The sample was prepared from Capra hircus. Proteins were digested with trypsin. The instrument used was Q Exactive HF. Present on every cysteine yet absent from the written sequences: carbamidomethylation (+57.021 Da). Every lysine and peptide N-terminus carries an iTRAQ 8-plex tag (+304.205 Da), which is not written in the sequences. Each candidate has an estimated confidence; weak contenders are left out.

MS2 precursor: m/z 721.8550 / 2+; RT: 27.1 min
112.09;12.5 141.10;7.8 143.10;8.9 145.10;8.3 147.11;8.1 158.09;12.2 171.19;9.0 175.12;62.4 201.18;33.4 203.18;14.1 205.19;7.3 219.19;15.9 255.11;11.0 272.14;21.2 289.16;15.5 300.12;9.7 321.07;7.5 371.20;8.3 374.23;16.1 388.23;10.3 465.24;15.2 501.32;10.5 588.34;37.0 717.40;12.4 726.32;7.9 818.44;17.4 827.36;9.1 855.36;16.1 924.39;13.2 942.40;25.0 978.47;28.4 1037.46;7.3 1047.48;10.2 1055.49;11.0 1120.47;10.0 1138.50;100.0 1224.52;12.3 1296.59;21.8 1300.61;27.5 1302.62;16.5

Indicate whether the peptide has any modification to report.
No.

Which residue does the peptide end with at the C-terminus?
Arginine, symbol R.

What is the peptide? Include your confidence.
- CCTESLVNR (very strong)

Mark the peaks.
imm(R-NH3) (112.09), y1-NH3 (158.09), y1 (175.12), y2-NH3 (272.14), y2 (289.16), y3-NH3 (371.20), y3 (388.23), b1 (465.24), y4 (501.32), y5 (588.34), y6 (717.40), b3 (726.32), y7 (818.44), b4 (855.36), b5-H2O (924.39), b5 (942.40), y8 (978.47), b6-H2O (1037.46), b6 (1055.49)

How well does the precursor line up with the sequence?
With a calculated m/z of 721.8553, the error comes to -0.4 ppm.

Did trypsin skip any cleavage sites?
Count: 0.